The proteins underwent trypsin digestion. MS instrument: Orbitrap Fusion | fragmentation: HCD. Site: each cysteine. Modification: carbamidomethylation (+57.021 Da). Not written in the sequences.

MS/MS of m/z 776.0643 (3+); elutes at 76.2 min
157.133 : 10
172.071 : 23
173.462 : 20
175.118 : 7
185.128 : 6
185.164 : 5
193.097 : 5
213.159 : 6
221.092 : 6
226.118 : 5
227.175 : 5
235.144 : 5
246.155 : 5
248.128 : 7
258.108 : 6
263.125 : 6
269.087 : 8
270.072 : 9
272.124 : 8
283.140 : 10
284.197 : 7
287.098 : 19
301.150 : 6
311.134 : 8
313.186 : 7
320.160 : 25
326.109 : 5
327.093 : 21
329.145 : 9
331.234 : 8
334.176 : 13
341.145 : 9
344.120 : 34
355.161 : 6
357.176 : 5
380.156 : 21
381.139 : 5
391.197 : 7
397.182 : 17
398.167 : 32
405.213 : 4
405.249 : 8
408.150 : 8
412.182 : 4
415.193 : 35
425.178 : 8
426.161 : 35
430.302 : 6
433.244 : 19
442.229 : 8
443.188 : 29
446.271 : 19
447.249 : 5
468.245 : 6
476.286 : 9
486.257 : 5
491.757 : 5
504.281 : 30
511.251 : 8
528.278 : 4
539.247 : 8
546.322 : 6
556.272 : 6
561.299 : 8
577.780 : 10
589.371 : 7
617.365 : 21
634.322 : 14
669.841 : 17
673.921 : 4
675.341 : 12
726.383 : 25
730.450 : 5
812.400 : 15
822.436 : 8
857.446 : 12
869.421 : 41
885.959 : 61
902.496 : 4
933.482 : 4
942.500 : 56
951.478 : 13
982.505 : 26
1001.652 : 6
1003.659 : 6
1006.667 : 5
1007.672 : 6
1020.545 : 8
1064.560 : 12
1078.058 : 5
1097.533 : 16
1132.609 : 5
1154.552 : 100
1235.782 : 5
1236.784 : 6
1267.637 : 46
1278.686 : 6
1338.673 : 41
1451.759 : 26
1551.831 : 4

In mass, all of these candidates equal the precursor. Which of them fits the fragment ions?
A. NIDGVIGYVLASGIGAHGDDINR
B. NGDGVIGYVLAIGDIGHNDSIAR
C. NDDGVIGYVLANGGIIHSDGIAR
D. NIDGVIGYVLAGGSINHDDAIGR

The answer is B, NGDGVIGYVLAIGDIGHNDSIAR. b and y ions matched: 1 for A, 28 for B, 2 for C and 4 for D.

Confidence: 99%
Peaks accounted for:
157.133	LA-CO internal
172.071	b2
175.118	y1
185.128	LA internal
185.164	VI-CO internal
193.097	GY-CO internal
213.159	VI internal
221.092	GY internal
246.155	y2
269.087	b3-H2O
270.072	b3-NH3
272.124	DGV internal
284.197	VLA internal
287.098	b3
320.160	GYV internal
326.109	b4-H2O
327.093	b4-NH3
329.145	GDGV internal
334.176	IGY internal
344.120	b4
357.176	AIGD internal
415.193	a5
425.178	b5-H2O
426.161	b5-NH3
433.244	VIGY internal
443.188	b5
446.271	y4
491.757	y9(2+)
528.278	a6
539.247	b6-NH3
556.272	b6
561.299	y5
577.780	y11(2+)
634.322	y12(2+)
669.841	y13(2+)
675.341	y6
726.383	y14(2+)
812.400	y7
857.446	y16(2+)
869.421	y8
885.959	y17(2+)
942.500	y18(2+)
982.505	y9
1020.545	y20(2+)
1078.058	y21(2+)
1097.533	y10
1154.552	y11
1267.637	y12
1338.673	y13
1451.759	y14